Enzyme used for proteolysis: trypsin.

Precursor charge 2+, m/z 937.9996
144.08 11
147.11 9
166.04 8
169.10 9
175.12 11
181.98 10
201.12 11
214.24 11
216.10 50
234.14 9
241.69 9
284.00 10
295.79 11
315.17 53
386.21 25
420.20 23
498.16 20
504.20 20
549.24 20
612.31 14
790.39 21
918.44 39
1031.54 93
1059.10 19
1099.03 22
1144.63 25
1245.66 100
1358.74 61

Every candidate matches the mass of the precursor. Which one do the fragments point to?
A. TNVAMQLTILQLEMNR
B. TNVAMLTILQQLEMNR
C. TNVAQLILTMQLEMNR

Pick B, TNVAMLTILQQLEMNR.

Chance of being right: 0.99
Peak assignments: 175.12: y1 | 216.10: b2 | 315.17: b3 | 386.21: b4 | 420.20: y3 | 549.24: y4 | 612.31: b6-18 | 790.39: y6 | 918.44: y7 | 1031.54: y8 | 1144.63: y9 | 1245.66: y10 | 1358.74: y11